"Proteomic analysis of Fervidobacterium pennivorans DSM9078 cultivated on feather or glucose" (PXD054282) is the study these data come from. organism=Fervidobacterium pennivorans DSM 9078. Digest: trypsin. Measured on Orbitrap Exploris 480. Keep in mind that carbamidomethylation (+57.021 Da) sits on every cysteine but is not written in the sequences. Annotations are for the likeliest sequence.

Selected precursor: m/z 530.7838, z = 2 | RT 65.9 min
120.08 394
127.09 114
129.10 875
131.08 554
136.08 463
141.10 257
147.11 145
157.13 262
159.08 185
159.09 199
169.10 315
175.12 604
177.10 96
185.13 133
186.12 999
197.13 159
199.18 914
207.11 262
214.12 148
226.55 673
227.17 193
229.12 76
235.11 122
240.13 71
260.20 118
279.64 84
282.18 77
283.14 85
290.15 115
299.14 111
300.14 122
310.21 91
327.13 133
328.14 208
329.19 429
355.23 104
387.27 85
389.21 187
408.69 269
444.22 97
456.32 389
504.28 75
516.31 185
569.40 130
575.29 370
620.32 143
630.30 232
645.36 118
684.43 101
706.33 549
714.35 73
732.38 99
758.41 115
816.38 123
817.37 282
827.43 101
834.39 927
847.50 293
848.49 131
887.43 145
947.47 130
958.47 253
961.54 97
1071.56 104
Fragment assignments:
175.12 → y1
290.15 → y2
389.21 → y3
575.29 → y4
706.33 → y5
834.39 → y6
947.47 → y7
227.17 → b2
355.23 → b3
279.64 → y4-NH3++
816.38 → y6-H2O
817.37 → y6-NH3
408.69 → y6-H2O++
199.18 → a2
159.09 → imm. W
Best hit: LIQMWVDR
ID confidence: almost certain
Other contenders: none close
Chemical formula: C48H77N13O12S
Precursor error: -0.5 ppm
Bonds covered: 7 of 7
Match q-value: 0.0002
Protein match: Galactose-1-phosphate uridylyltransferase (Ferpe_0845, H9UBR8)
Protein positions: 102-109
Further peaks fit a co-eluting peptide: KFIDIEDSEEVLR (3+, m/z 531.61): y3 387.27, b4 504.28, y4 516.31, y5 645.36, y6 732.38